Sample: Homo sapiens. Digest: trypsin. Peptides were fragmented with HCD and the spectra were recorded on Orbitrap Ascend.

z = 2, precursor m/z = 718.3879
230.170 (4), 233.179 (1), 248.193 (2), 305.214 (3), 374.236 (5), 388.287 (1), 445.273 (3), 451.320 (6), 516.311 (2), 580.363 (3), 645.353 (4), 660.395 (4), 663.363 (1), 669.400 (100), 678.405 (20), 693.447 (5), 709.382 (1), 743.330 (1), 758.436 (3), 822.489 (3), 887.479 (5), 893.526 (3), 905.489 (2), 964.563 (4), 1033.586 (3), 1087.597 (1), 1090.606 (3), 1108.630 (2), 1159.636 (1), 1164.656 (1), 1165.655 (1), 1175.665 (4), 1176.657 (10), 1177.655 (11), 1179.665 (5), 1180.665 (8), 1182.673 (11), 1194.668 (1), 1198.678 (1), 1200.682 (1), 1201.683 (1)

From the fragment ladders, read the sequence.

From precursor m/z 718.3879 and charge 2+, the neutral mass comes to 1434.761 Da.

y series read C-terminus first; origin at water plus a proton (19.018):
y1 451.320: +432.302 = K(+304.21)
y2 580.363: +129.043 = E
y3 693.447: +113.084 = L/I
y4 822.489: +129.042 = E
y5 893.526: +71.037 = A
y6 964.563: +71.037 = A
From the final y ion to the full peptide (MH+): 471.21 = S(+79.97) with the terminal +304.21

The matching sequence is [TMTpro]-S[Phospho]AAELEK[TMTpro], which has a calculated mass of 1434.762 Da. The ladders do not distinguish L from I.

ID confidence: very high, 99%
Explained peaks:
305.214 → tag ion
445.273 → b2-98
451.320 → y1
516.311 → b3-98
580.363 → y2
645.353 → b4-98
669.400 → precursor-98^2+
693.447 → y3
709.382 → precursor-18^2+
743.330 → b4
758.436 → b5-98
822.489 → y4
887.479 → b6-98
893.526 → y5
964.563 → y6